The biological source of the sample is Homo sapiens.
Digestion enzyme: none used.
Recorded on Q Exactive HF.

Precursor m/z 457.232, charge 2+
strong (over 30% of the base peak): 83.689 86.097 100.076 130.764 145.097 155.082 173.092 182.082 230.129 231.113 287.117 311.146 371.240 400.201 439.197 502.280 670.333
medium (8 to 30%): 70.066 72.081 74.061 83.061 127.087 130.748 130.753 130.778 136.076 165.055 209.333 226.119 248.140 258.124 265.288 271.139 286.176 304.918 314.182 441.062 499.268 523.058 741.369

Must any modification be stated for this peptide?
No, none.

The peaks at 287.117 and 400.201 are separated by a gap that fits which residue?
The difference is 113.084, which corresponds to leucine or isoleucine (L/I), residue mass 113.084.

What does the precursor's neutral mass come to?
Taking the proton mass 1.00728 off the m/z and then multiplying by 2 gives 912.449 Da.

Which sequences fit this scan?
  ATAGNVLMH	0.99

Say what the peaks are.
72.081 (imm(V)) | 74.061 (imm(T)) | 86.097 (imm(L/I)) | 145.097 (a2) | 155.082 (b2-H2O) | 173.092 (b2) | 226.119 (b3-H2O) | 271.139 (int(GNV)) | 287.117 (y2) | 400.201 (y3) | 499.268 (y4) | 670.333 (y6) | 741.369 (y7)

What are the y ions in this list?
y2, y3, y4, y6 and y7.

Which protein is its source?
Solute carrier family 38 member 10 (SLC38A10, Q9HBR0), residues 255 to 263.